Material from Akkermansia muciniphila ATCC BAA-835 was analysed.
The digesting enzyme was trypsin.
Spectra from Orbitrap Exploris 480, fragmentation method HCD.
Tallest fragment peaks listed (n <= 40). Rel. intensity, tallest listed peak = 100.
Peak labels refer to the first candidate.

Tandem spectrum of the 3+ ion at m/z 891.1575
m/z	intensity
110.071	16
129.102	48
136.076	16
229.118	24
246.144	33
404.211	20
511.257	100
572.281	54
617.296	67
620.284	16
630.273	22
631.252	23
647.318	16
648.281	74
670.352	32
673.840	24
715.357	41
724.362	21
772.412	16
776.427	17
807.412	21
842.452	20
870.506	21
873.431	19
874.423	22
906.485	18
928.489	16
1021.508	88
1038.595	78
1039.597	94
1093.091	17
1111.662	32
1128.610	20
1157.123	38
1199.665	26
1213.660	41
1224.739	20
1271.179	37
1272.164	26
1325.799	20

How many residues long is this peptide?
Residues: 25.

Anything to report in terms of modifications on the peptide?
None.

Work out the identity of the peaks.
511.257 b9^2; 1021.508 b9; 617.296 b11^2; 129.102 a2; 1213.660 b23^2; 715.357 b13-H2O^2; 1157.123 b22^2; 246.144 y2; 1111.662 y11; 670.352 b6; 673.840 b12^2; 229.118 y2-NH3; 724.362 b13^2; 807.412 b7; 404.211 b7^2; 1325.799 y13; 1128.610 b21^2; 1224.739 y12; 906.485 b8; 1093.091 b20^2; 110.071 H immonium

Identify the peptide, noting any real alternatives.
GVERIDHVDPDITLNGLRIAAGLNL
Estimated probability: 99%
Other contenders: none

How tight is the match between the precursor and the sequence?
The theoretical value, m/z 891.1557, yields a relative error of +2.0 ppm.

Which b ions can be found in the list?
b6, b7, b8, b9, b11, b12, b13, b20, b21, b22 and b23.

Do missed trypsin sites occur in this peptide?
2 left uncut: after R4 and R18.

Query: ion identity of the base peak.
At m/z 511.257 the ion is b9^2, which denotes the first 9 residues (GVERIDHVD), charge 2+.